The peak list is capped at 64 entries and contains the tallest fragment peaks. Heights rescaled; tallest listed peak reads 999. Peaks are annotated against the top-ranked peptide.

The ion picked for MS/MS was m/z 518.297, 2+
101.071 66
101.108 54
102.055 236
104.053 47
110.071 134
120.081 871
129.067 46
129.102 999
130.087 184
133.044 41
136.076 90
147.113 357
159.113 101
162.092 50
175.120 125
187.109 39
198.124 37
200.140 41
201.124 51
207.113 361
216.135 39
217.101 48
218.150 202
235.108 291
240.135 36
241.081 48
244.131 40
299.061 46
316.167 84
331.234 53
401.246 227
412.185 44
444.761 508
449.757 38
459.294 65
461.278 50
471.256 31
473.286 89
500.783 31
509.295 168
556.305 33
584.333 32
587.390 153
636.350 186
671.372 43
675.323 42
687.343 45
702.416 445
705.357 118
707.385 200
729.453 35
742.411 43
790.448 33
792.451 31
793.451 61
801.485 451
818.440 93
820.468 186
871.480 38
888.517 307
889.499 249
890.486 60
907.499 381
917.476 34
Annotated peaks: 147.11 (y1+), 218.15 (y2+), 331.23 (y3+), 459.29 (y4+), 587.39 (y5+), 702.42 (y6+), 801.49 (y7+), 401.25 (y7++), 888.52 (y8+), 444.76 (y8++), 235.11 (b2+), 705.36 (b6+), 818.44 (b7+), 129.10 (y1-H2O+), 130.09 (y1-NH3+), 200.14 (y2-H2O+), 201.12 (y2-NH3+), 316.17 (b3-H2O+), 687.34 (b6-H2O+), 207.11 (a2+), 790.45 (a7+), 509.30 (precursor-H2O++), 159.11 (internal-SV-CO), 187.11 (internal-SV), 216.14 (internal-DK-CO), 244.13 (internal-DK), 471.26 (internal-VDKQ), 101.07 (imm Q), 101.11 (imm K), 120.08 (imm F)
Peptide: FSVDKQIAK (0.99)
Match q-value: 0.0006; Observed mass: 1034.579 Da; Cleavage: one end was not made by the enzyme; Stretches of unproven order: none

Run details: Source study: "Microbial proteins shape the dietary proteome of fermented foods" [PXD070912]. The sample: material: tempeh; extract: SDS lysate, S-Trap tryptic peptides. The digest was prepared with trypsin. Recorded with HCD fragmentation (instrument: Orbitrap Exploris 480).